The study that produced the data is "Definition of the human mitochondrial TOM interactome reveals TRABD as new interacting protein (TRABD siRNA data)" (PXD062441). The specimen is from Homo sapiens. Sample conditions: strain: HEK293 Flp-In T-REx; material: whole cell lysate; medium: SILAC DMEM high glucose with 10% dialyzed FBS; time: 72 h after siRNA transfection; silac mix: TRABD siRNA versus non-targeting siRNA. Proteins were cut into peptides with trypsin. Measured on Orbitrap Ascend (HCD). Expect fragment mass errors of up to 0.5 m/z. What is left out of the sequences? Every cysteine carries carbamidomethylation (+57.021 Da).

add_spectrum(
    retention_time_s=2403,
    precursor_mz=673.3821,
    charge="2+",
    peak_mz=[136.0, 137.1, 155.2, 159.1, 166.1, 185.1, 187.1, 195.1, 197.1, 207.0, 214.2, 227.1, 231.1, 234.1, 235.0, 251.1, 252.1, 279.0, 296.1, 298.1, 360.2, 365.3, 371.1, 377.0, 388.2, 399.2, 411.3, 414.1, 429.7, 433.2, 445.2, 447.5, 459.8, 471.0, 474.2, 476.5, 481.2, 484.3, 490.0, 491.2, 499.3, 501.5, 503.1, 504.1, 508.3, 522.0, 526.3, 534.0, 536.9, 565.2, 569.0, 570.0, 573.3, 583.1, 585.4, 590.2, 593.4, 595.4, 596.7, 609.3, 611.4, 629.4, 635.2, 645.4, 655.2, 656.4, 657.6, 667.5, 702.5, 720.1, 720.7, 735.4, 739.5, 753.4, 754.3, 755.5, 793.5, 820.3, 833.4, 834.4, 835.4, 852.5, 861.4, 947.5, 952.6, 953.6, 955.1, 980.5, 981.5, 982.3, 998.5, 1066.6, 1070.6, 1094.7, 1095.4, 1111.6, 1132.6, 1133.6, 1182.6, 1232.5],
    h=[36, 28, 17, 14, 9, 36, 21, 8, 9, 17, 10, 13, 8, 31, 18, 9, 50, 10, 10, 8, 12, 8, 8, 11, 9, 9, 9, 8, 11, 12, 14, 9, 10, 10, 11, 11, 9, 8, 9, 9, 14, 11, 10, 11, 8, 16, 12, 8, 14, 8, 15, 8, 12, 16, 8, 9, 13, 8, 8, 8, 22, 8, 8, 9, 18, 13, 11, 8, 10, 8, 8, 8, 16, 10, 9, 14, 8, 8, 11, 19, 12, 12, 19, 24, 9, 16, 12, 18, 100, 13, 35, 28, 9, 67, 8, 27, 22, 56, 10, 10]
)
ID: R(+10.01)IPYAPSGEIPK(+8.01), very strong
Mass error: -1.8 ppm
Share of listed intensity explained: 27%
Bond coverage: 6 of 11
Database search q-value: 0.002
From protein: UDP-glucose 6-dehydrogenase (UGDH, O60701)
Residues: 470-481
Taxon: Homo sapiens
Measured neutral mass: 1344.750 Da
Residues the ladder does not order: R1-I2, P3-A5, P6-G8
What each peak is: 981.5: b9, 1094.7: b10, 252.1: y2, 136.0: immonium Y, 234.1: y2-H2O, 1066.6: y10, 611.4: b5, 155.2: y1, 593.4: b5-H2O, 852.5: b8, 360.2: b3-NH3, 534.0: y10++, 735.4: y7, 365.3: y3